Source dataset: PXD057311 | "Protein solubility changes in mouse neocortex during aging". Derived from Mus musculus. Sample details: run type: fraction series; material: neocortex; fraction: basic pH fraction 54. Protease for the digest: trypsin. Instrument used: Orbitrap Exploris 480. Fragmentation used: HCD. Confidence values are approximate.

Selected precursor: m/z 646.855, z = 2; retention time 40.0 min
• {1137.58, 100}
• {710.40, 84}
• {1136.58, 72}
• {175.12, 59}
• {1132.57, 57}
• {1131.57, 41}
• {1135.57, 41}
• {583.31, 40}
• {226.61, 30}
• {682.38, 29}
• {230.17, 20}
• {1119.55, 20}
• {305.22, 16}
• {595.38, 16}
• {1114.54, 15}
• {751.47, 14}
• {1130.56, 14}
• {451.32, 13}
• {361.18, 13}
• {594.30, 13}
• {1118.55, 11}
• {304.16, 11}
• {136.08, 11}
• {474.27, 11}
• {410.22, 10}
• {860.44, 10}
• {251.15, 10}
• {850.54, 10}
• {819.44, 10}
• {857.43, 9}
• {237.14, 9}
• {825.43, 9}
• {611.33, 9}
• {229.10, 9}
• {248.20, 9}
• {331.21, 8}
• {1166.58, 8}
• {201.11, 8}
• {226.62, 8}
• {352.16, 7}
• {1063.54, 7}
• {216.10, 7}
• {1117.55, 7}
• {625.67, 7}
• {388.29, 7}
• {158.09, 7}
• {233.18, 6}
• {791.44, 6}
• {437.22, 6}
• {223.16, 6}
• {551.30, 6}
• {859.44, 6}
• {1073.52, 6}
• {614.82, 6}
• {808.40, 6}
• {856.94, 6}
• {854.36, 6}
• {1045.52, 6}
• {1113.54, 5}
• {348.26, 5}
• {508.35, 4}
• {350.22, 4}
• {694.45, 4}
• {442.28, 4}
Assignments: 136.08: immonium Y, 158.09: y1-NH3, 175.12: y1, 304.16: y2, 305.22: cleaved tag, 350.22: int VHL, 352.16: int DVH, 361.18: y3, 410.22: b4²⁺, 437.22: int HLGE, 474.27: y4, 583.31: b2, 594.30: y5-NH3, 611.33: y5, 682.38: b3, 710.40: y6, 791.44: a4, 808.40: y7-NH3, 819.44: b4, 825.43: y7
Assignment: [+304.2071]-YDVHLGER [0.99]
Chemical formula: C51[13C]7H90N14[15N]2O17
Backbone bonds with an ion: 7 of 7
Source protein: Triacylglycerol hydrolase DDHD2 (Ddhd2, Q80Y98)
Order not shown by the fragments: none